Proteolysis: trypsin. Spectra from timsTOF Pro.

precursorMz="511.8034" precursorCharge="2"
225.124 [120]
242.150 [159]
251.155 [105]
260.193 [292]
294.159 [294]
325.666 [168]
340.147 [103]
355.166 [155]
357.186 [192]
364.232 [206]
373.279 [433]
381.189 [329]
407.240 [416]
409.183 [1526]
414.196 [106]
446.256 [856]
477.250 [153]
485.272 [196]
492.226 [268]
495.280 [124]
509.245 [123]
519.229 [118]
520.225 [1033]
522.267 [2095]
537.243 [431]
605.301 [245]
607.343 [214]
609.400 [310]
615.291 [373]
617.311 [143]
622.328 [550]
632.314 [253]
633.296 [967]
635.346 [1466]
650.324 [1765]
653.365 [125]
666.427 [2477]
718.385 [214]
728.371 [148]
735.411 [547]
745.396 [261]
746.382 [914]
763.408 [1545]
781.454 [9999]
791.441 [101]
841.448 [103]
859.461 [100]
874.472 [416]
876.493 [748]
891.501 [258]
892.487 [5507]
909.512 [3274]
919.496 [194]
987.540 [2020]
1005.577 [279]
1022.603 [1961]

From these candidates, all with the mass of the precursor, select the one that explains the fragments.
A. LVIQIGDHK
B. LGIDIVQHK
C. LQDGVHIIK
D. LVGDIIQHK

Option C, LQDGVHIIK. b and y ions matched to peaks: 2 for A, 2 for B, 12 for C and 2 for D.

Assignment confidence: confident
Labelled peaks: b(2)-NH3+ 225.124 | b(2)+ 242.150 | y(2)+ 260.193 | b(6)++ 325.666 | b(3)-NH3+ 340.147 | int(HII) 364.232 | y(3)+ 373.279 | int(GVHI) 407.240 | int(DGVH) 409.183 | b(4)+ 414.196 | y(8)-H2O++ 446.256 | y(5)+ 609.400 | a(6)+ 622.328 | b(6)-H2O+ 632.314 | b(6)-NH3+ 633.296 | b(6)+ 650.324 | y(6)+ 666.427 | a(7)+ 735.411 | b(7)-H2O+ 745.396 | b(7)-NH3+ 746.382 | b(7)+ 763.408 | y(7)+ 781.454 | b(8)-NH3+ 859.461 | b(8)+ 876.493 | y(8)-H2O+ 891.501 | y(8)-NH3+ 892.487 | y(8)+ 909.512